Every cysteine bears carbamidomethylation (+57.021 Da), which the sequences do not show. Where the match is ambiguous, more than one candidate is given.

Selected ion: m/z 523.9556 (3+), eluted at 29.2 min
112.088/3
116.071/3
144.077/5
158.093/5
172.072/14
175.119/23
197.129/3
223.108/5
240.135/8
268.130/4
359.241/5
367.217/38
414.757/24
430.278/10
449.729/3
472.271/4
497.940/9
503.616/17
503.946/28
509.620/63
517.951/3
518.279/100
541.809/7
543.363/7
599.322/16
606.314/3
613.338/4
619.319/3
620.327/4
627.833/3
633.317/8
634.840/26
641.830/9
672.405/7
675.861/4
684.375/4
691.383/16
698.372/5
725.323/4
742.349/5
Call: [Carbamyl]-QLADRDRELAALR, highly likely
Chemical formula: C64H112N24O22; Theoretical neutral mass: 1568.8383 Da; Error: +4.2 ppm; Share of listed intensity explained: 62%; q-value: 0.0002; Observed mass: 1568.845 Da; Order taken from the database: L2-R5
Annotation: 175.119 = y(1) +R, 359.241 = y(3) +AL, 430.278 = y(4) +A, 543.363 = y(5) +L, 672.405 = y(6) +E, 414.757 = y(7)++ +R, 472.271 = y(8)++ +D, 172.072 = b(1) +[Carbamyl]-Q, 742.349 = b(6), 449.729 = b(7)++ +R, 606.314 = b(10)++ +ELA, 641.830 = b(11)++ +A, 698.372 = b(12)++ +L, 158.093 = y(1)-NH3, 541.809 = y(9)-NH3++, 599.322 = y(10)-NH3++, 634.840 = y(11)-NH3++, 691.383 = y(12)-NH3++, 268.130 = b(2)-NH3, 725.323 = b(6)-NH3, 633.317 = b(11)-NH3++, 144.077 = a(1), 517.951 = prec-H2O+++, 518.279 = prec-NH3+++, 112.088 = imm. R-NH3

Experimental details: The sample is from Candidatus Nitrospira inopinata. Enzyme used for proteolysis: trypsin. Precursors were fragmented using HCD; instrument: Q Exactive HF.